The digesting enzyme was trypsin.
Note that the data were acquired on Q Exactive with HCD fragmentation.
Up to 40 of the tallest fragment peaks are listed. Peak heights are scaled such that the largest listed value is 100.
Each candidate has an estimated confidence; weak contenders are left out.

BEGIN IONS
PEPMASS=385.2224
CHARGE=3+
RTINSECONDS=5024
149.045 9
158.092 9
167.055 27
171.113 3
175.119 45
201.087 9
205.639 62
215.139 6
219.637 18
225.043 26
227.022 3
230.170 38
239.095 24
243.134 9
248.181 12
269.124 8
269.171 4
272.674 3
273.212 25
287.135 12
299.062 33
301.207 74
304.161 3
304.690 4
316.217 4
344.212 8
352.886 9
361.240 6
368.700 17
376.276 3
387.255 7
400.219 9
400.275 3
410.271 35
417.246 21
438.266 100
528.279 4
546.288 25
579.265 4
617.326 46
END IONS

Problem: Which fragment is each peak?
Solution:
m/z 158.09: y1-NH3
m/z 171.11: int(VA)
m/z 175.12: y1
m/z 201.09: int(AE)
m/z 215.14: int(EL-CO)
m/z 219.64: b2(2+)
m/z 230.17: tag ion
m/z 243.13: int(EL)
m/z 269.17: b3(2+)
m/z 273.21: a1
m/z 287.14: y2-NH3
m/z 301.21: b1
m/z 304.16: y2
m/z 304.69: b4(2+)
m/z 400.22: y3-NH3
m/z 410.27: a2
m/z 417.25: y3
m/z 438.27: b2
m/z 528.28: y4-H2O
m/z 546.29: y4
m/z 617.33: y5

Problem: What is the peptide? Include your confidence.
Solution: (+229.16)-AHVAELER
Estimated probability: 99%